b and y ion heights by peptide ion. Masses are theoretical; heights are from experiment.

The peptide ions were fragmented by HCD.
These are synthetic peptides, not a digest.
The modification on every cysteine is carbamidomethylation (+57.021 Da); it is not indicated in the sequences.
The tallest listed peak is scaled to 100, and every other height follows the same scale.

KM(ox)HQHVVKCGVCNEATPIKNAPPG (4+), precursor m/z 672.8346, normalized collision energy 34
173.092[53] y2
270.145[100] y3
276.138[4] b2
339.661[7] b5++
341.182[3] y4
389.195[15] b6++
397.232[24] y8++
438.729[6] b7++
447.756[5] y9++
532.252[8] b13+++
541.255[8] b4
575.266[13] b14+++
583.320[12] y6
598.945[7] b15+++
611.303[6] b10++
632.627[7] b16+++
660.837[7] b11++
678.314[4] b5
696.404[8] y7
740.852[10] b12++
777.382[8] b6
783.386[6] b20+++
793.457[36] y8
797.874[7] b13++
807.065[4] b21+++
862.395[11] b14++
876.451[9] b7
894.504[8] y9
897.913[9] b15++
948.437[12] b16++
1053.506[4] b18++

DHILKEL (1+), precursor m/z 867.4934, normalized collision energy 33
253.093[89] b2
261.145[1] y2
366.177[100] b3
389.239[10] y3
479.261[22] b4
502.324[7] y4
607.356[5] b5
615.408[2] y5
736.399[9] b6
752.466[3] y6

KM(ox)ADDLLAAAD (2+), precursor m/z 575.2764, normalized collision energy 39
134.045[23] y1
205.082[39] y2
276.119[3] y3
289.118[1] b5++
345.660[3] b6++
347.175[2] b3
402.202[7] b7++
437.721[2] b8++
462.202[4] b4
577.229[18] b5
690.313[100] b6
803.397[46] b7
874.415[18] y9
874.434[18] b8
945.471[3] b9

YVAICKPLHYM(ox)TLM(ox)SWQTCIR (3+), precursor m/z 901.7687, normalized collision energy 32
175.119[27] y1
263.139[100] b2
334.176[73] b3
447.260[5] b4
448.234[7] y3
541.794[6] b9++
549.281[18] y4
607.291[7] b5
677.340[23] y5
863.419[22] y6
950.451[34] y7
984.960[13] y15++
1082.582[8] b9
1097.487[39] y8
1129.023[7] y17++
1185.565[12] y18++
1221.083[5] y19++
1311.618[8] y10
1458.654[6] y11
1493.728[9] b12

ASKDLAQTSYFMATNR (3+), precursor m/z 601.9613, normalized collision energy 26
159.076[4] b2
175.119[3] y1
289.162[3] y2
296.647[6] y5++
357.693[9] b7++
370.181[13] y6++
390.210[22] y3
408.217[3] b8++
451.713[3] y7++
461.247[71] y4
515.282[10] b5
586.320[13] b6
592.287[100] y5
714.378[15] b7
739.356[98] y6
815.426[8] b8
902.419[58] y7
989.451[22] y8
1065.521[16] b10
1090.499[12] y9
1212.589[6] b11

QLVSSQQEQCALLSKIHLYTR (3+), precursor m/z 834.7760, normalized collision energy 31
175.119[20] y1
242.150[71] b2
276.167[7] y2
341.218[34] b3
439.230[27] y3
465.780[7] y7++
509.296[9] y8++
552.314[18] y4
565.838[10] y9++
657.898[9] y11++
689.373[54] y5
737.914[14] y12++
801.943[23] y13++
802.457[55] y6
866.464[33] y14++
930.493[60] y15++
994.523[26] y16++
1017.584[44] y8
1038.039[42] y17++
1081.555[100] y18++
1130.668[33] y9
1131.089[76] y19++
1243.752[12] y10
1474.820[8] y12

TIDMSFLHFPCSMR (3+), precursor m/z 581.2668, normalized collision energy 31
175.119[12] y1
215.139[27] b2
330.166[13] b3
467.705[26] y7++
524.247[9] y8++
548.238[2] b5
553.222[2] y4
597.781[8] y9++
641.297[18] y10++
650.275[92] y5
706.817[22] y11++
764.331[100] y12++
797.343[62] y6
934.402[56] y7
1047.486[18] y8
1194.555[3] y9
1281.587[3] y10

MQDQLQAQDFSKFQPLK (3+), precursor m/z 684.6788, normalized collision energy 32
147.113[32] y1
243.158[1] y4++
260.106[76] b2
260.197[9] y2
357.250[100] y3
375.133[26] b3
380.739[3] y6++
424.255[1] y7++
485.308[8] y4
497.790[11] y8++
503.192[19] b4
555.303[8] y9++
616.276[13] b5
619.332[12] y10++
632.377[23] y5
654.851[47] y11++
718.880[36] y12++
744.334[7] b6
760.472[11] y6
775.422[41] y13++
815.372[4] b7
839.452[18] y14++
847.504[29] y7
896.965[75] y15++
953.462[18] b16++
960.994[12] y16++
994.572[23] y8
1109.599[30] y9
1237.658[19] y10
1308.695[34] y11
1436.753[14] y12
1549.837[1] y13

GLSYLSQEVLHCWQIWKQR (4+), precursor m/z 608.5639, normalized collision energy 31
171.113[38] b2
175.119[21] y1
258.145[16] b3
303.178[6] y2
431.272[8] y3
561.624[6] y12+++
602.806[8] y8++
604.310[35] y13+++
617.352[25] y4
633.321[60] y14+++
671.016[48] y15+++
671.335[100] y9++
727.877[27] y10++
730.436[13] y5
754.381[8] y17+++
777.412[36] y11++
841.933[38] y12++
858.494[6] y6
905.962[14] y13++
949.478[96] y14++
1006.020[24] y15++
1204.604[8] y8